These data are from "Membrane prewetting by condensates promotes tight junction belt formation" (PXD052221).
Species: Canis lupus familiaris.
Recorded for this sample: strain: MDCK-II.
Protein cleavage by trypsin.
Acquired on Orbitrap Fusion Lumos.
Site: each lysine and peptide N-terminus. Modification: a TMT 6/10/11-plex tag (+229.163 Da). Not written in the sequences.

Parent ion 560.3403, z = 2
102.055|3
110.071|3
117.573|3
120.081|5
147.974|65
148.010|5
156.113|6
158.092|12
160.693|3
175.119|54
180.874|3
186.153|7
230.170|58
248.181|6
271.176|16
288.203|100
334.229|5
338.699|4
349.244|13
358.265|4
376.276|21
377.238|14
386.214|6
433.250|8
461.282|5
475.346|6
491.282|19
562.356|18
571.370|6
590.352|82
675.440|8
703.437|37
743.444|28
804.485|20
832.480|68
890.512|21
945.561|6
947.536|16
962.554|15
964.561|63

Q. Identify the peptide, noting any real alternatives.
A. FGGVIELR (high, 98%)

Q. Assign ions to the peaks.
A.
ion	m/z
Imm-E	102.055
Imm-F	120.081
y1-NH3	158.092
y1	175.119
tag ion	230.170
y2-NH3	271.176
y2	288.203
a1	349.244
b1	377.238
b3	491.282
a4	562.356
b4	590.352
a5	675.440
b5	703.437
y7	743.444
a6	804.485
b6	832.480
b7	945.561

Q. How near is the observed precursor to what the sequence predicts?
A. The calculated m/z equals 560.3398; accordingly, the error equals +0.9 ppm.

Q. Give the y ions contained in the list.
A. y1, y2 and y7.

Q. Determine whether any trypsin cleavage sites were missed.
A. Zero missed sites.